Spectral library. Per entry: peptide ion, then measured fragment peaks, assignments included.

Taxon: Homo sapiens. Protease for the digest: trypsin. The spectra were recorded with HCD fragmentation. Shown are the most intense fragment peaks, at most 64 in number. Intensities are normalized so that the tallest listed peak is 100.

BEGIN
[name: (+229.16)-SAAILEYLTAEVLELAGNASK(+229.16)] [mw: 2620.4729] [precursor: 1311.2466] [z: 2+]
100.924[12]
185.794[12]
201.087[11] = int. AE
230.171[61] = intact tag
317.203[12] = b1
376.276[20] = y1
388.240[50] = b2
459.277[92] = b3
463.308[17] = y2
498.525[13]
499.877[13]
522.723[13]
544.366[14] = a4
572.361[67] = b4
685.443[47] = b5
705.410[40] = y5
749.394[14]
776.448[33] = y6
814.487[100] = b6
977.548[44] = b7
1018.572[14] = y8
1090.635[51] = b8
1131.656[20] = y9
1230.723[14] = y10
1644.932[14] = y14
END
Confidence: confident